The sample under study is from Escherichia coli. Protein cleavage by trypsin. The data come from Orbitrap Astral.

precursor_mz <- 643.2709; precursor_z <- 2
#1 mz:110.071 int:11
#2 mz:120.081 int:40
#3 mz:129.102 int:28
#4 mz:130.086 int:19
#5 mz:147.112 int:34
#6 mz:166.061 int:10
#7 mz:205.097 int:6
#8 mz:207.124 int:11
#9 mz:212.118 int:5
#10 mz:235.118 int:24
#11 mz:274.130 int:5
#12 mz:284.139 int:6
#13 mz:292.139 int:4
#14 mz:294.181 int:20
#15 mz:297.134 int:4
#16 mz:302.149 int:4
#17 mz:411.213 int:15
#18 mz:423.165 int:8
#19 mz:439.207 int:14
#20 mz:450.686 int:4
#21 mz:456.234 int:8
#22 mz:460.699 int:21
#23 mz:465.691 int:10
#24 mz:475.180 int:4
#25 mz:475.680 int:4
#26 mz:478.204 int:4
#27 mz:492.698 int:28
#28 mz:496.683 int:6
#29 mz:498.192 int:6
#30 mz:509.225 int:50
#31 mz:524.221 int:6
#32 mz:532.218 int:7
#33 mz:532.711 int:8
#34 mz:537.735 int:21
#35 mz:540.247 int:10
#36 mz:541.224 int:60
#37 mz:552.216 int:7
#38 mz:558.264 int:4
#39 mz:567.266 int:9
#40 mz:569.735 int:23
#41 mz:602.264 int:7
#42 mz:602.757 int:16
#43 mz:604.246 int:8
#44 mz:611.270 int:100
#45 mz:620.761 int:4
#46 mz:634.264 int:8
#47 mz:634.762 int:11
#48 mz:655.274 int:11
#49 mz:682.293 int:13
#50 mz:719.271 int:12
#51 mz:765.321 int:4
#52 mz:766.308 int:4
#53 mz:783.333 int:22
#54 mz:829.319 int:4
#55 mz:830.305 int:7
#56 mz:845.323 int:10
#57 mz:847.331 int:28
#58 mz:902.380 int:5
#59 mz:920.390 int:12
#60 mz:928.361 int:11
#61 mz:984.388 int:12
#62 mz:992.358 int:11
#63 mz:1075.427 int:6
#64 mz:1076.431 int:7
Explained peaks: imm(H) 110.07, imm(F) 120.08, y1-H2O 129.10, y1-NH3 130.09, y1 147.11, b2 205.10, int. PH-CO 207.12, int. PH 235.12, b5^2 284.14, int. GPH 292.14, y2 294.18, b3 302.15, a4 411.21, b7^2 423.17, b4 439.21, y7-CH4SO^2 460.70, int. PHQD 478.20, y7^2 492.70, b8^2 496.68, y8-CH4SO^2 509.23, y8-H2O^2 532.22, y8-NH3^2 532.71, y9-CH4SO^2 537.74, y4-CH4SO 540.25, y8^2 541.22, b5 567.27, y9^2 569.74, y4 604.25, prec-CH4SO^2 611.27, prec-H2O^2 634.26, prec-NH3^2 634.76, y5-CH4SO 655.27, b6 682.29, y5 719.27, y6-CH4SO 783.33, y6-H2O 829.32, y6-NH3 830.31, b7 845.32, y6 847.33, y7-CH4SO 920.39, b8-CH4SO 928.36, y7 984.39, b8 992.36, b9-CH4SO 1075.43, b9-CH4SO 13C 1076.43
Match: FGPHQDM[Dioxidation]M[Oxidation]FK, 0.90
Elemental formula: C56H80N14O17S2; Share of listed intensity explained: 87%; Protein match: Periplasmic chaperone Spy (spy, Q8XDZ4); Taxon: Escherichia coli; Order not fixed by the main ion series: none